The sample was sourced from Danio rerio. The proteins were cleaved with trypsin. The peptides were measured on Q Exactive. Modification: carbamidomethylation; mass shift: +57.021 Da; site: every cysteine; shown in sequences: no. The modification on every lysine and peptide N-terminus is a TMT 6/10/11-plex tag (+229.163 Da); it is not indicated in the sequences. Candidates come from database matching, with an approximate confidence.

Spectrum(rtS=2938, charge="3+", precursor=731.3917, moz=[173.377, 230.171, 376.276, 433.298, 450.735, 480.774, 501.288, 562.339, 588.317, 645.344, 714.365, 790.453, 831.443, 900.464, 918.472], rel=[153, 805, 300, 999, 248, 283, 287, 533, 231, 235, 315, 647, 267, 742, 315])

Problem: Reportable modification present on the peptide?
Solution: No, nothing to report.

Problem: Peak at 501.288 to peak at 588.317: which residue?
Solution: Taking the difference yields 87.029, in agreement with serine (S), residue mass 87.032.

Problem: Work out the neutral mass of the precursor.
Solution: That works out to 2191.153 Da: (m/z − 1.00728) × 3.

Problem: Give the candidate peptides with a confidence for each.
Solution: AEASGSVSIEEIDLEGK (high)

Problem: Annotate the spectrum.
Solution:
230.171	whole tag
376.276	y1
433.298	y2
501.288	b3
562.339	y3
588.317	b4
645.344	b5
714.365	b6-18
790.453	y5
831.443	b7
900.464	b8-18
918.472	b8

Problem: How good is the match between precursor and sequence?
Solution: Calc. m/z 731.3948, error -4.2 ppm.

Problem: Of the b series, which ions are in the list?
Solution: b3, b4, b5, b7 and b8.

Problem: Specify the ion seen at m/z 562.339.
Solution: m/z 562.339 represents y3, namely the last 3 residues (EGK), charge 1+.